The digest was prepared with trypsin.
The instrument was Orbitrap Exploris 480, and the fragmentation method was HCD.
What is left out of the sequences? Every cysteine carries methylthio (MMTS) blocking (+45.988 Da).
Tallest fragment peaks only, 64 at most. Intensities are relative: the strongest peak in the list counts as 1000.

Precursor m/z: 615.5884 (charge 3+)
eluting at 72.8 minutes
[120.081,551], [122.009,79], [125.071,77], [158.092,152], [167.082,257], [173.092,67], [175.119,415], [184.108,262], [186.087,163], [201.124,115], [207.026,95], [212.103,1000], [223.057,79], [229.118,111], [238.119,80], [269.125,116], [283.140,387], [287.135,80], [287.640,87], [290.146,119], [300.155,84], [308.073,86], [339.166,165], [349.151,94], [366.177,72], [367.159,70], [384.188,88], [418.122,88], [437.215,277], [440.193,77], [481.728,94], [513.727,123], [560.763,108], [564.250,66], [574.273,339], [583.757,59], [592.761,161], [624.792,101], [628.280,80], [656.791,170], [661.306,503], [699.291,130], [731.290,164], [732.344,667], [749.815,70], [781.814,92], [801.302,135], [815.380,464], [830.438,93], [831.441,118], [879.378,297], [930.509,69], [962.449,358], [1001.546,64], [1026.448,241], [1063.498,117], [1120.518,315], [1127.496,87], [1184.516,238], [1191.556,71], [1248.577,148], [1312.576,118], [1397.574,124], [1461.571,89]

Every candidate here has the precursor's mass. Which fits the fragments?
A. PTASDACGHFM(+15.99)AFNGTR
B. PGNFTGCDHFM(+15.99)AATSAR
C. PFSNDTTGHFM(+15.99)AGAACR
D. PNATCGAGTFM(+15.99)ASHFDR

Option D. Count of matched b and y ions: 1 for A, 3 for B, 1 for C and 24 for D.

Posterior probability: 99%
Explained peaks: y1 at 175.12, y2 at 290.15, y3 at 437.22, y4 at 574.27, y4(2+) at 287.64, y5 at 661.31, y6 at 732.34, y7 at 879.38, y7(2+) at 440.19, y8 at 1026.45, y8(2+) at 513.73, y9 at 1127.50, y9(2+) at 564.25, y10 at 1184.52, y10(2+) at 592.76, y11(2+) at 628.28, y12 at 1312.58, y12(2+) at 656.79, y13 at 1461.57, y13(2+) at 731.29, y14(2+) at 781.81, b2 at 212.10, b3 at 283.14, b4 at 384.19, y1-17 at 158.09, y7-64 at 815.38, y8-64 at 962.45, y8-64(2+) at 481.73, y9-64 at 1063.50, y10-64 at 1120.52, y10-64(2+) at 560.76, y10-18(2+) at 583.76, y11-64 at 1191.56, y12-64 at 1248.58, y12-64(2+) at 624.79, y13-64 at 1397.57, y13-64(2+) at 699.29, y14-64(2+) at 749.82, b4-18 at 366.18, b4-17 at 367.16, b9-18 at 801.30, a2 at 184.11, internal-AT at 173.09, internal-NA at 186.09, internal-CG at 207.03, internal-NAT-18 at 269.13, internal-NAT at 287.14, internal-TCG at 308.07, Imm-F at 120.08